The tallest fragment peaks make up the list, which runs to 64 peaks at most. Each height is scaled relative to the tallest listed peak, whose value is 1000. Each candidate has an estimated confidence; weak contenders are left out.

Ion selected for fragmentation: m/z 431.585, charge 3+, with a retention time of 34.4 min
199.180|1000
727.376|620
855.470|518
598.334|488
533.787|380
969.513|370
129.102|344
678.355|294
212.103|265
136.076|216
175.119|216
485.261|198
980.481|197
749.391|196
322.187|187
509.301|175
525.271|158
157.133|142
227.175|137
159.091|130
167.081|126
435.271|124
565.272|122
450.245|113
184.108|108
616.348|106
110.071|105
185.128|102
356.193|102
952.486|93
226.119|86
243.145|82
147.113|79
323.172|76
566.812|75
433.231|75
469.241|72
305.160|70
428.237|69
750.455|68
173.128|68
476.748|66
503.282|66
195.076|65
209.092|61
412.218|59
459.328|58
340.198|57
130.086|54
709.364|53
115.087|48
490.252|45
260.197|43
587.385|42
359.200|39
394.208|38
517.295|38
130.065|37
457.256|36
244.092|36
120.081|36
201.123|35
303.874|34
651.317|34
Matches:
#1 LIPNKEYIFR [99%]
Molecular formula: C62H97N15O15; Calculated mass: 1291.7289 Da; Matched intensity: 62%; Bond coverage: 8 of 9; From protein: Titin (TTN, Q8WZ42); Protein's organism: Homo sapiens; Neutral mass: 1291.733 Da; Order not shown by the fragments: none
Matched peaks:
199.180 a2
727.376 y5
855.470 y6
598.334 y4
533.787 y8^2
969.513 y7
212.103 internal PN
136.076 imm. Y
175.119 y1
485.261 y7^2
322.187 y2
525.271 y8-NH3^2
227.175 b2
435.271 y3
184.108 internal PN-CO
356.193 y8^3
952.486 y7-NH3
243.145 internal NK
469.241 internal PNKE
305.160 y2-NH3
428.237 y6^2
476.748 y7-NH3^2
340.198 internal PNK
709.364 y5-H2O
120.081 imm. F
Likely interfering peptide: IALDFQR (2+, m/z 431.74): b2 185.128, y3 450.245, y4 565.272, y5 678.355, y6 749.391

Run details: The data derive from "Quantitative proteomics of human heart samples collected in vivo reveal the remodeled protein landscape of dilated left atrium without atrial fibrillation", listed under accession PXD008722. The sample originates from Homo sapiens. Conditions of this sample: material: right atrium biopsy; clinical group: mitral valve regurgitation; fraction: 5. Digestion of the proteins employed trypsin. Data were collected with HCD fragmentation on Q Exactive.